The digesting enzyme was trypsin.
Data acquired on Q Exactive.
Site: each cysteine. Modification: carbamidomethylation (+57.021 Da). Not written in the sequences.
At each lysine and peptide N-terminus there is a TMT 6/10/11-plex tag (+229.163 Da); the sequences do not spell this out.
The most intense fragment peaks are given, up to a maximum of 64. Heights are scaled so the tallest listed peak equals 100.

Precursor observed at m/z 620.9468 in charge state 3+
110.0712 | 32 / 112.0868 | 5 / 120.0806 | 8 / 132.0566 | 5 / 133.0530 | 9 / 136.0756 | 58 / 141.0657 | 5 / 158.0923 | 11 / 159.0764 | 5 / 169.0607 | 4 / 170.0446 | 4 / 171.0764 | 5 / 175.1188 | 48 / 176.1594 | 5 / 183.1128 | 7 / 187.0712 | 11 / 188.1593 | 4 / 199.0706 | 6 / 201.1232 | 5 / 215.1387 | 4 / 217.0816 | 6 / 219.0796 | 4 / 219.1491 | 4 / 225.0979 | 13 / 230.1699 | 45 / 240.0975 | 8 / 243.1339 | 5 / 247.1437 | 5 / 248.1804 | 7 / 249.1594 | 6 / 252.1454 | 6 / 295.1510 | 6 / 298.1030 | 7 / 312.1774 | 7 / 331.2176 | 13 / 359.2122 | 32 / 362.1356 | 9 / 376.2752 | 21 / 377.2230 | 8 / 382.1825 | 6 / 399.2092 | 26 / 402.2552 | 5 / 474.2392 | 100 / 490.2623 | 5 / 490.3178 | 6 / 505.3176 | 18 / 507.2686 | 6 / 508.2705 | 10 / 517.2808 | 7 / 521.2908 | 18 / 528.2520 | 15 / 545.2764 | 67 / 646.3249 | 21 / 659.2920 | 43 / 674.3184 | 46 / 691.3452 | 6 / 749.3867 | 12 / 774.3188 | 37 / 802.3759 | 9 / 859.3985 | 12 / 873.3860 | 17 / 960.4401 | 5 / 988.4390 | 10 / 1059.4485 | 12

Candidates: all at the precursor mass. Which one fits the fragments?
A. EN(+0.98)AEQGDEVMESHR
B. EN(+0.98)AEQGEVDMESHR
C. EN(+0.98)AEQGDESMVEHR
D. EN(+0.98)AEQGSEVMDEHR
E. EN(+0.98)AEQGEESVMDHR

The answer is EN(+0.98)AEQGEVDMESHR, option B. b and y ions matched: 12 for A, 15 for B, 9 for C, 9 for D and 11 for E.

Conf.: firm
Fragment assignments:
175.1188: y1
312.1774: y2
399.2092: y3
528.2520: y4
659.2920: y5
774.3188: y6
873.3860: y7
1059.4485: y9
359.2122: b1
474.2392: b2
545.2764: b3
674.3184: b4
802.3759: b5
859.3985: b6
988.4390: b7
158.0923: y1-NH3
295.1510: y2-NH3
382.1825: y3-NH3
331.2176: a1
517.2808: a3
646.3249: a4
960.4401: a7
159.0764: int. N(+0.98)A-CO
187.0712: int. N(+0.98)A
199.0706: int. ES-H2O
217.0816: int. ES
225.0979: int. SH
110.0712: imm H
112.0868: imm R-NH3
230.1699: intact tag